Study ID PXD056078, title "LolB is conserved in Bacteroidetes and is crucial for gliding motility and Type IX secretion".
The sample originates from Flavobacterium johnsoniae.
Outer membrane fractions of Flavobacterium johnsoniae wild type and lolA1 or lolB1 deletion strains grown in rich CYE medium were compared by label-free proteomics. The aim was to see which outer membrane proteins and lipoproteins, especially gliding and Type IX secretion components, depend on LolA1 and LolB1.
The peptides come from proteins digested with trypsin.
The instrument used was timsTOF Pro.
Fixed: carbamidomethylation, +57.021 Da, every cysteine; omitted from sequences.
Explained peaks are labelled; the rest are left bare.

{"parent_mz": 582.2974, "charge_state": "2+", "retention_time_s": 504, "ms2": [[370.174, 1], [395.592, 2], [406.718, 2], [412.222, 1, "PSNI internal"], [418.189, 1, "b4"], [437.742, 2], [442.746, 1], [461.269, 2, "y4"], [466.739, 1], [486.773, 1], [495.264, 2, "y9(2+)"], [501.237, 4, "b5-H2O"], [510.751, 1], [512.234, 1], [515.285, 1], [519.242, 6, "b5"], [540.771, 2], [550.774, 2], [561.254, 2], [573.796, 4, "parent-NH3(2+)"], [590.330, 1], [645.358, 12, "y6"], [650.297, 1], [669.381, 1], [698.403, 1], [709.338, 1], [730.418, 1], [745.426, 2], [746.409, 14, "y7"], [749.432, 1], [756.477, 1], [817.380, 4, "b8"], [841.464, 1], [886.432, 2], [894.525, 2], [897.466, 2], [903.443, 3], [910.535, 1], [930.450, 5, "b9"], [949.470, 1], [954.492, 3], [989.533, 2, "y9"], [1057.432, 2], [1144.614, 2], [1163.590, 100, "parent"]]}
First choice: SSDKTPSNISK
Conf.: 0.99
Alternative assignments: n/a
Mods: none
Calculated monoisotopic mass: 1162.5830 Da
Share of listed intensity explained: 76%
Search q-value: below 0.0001
Protein: MG2 domain-containing protein (Fjoh_1434, A5FK07)
Location: 55-65
Observed mass: 1162.580 Da
Residues the ladder does not order: D3-K4, P6-S7, S10-K11